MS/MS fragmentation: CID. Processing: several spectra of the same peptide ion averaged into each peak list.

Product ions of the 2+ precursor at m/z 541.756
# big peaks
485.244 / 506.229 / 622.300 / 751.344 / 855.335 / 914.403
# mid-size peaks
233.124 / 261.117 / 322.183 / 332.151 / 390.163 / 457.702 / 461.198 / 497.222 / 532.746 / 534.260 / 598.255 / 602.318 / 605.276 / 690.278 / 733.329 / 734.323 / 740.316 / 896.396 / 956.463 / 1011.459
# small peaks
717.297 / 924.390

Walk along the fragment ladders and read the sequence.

The neutral mass of the precursor (m/z 541.756, 2+) is 1081.497 Da.

Start at 19.018 (water plus a proton) and follow the y series from the C-terminus:
y2 322.183: +303.165 = possibly F + R
y3 485.244: +163.061 = Y
y4 622.300: +137.056 = H
y5 751.344: +129.044 = E
y6 914.403: +163.059 = Y
y7 1011.459: +97.056 = P
Intact peptide (MH+) less the final y ion: 71.05 = A

Here is the b series, read from the N-terminus and starting from a proton (1.007):
b? 332.151: +331.144 = a stretch that the mass alone does not identify
b? 461.198: +129.047 = E
b? 598.255: +137.057 = H
From the final b ion to the full peptide (MH+, water subtracted): 466.24 = a stretch that the mass alone does not identify

Combined: APYEHY(303.165 Da). These steps give only the mass of each gap.

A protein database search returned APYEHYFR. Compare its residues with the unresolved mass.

- FR: calculated 303.170, observed 303.165
Peptide mass: 1081.498 Da (calculated).

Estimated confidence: firm
Matched peaks: 322.183 [y2], 485.244 [y3], 622.300 [y4], 751.344 [y5], 914.403 [y6], 457.702 [y6^2+], 1011.459 [y7], 506.229 [y7^2+], 332.151 [b3], 461.198 [b4], 598.255 [b5], 605.276 [y4-NH3], 733.329 [y5-H2O], 734.323 [y5-NH3], 896.396 [y6-H2O], 497.222 [y7-H2O^2+], 532.746 [precursor-H2O^2+], 233.124 [int PY-CO], 261.117 [int PY], 390.163 [int PYE], 690.278 [int PYEHY]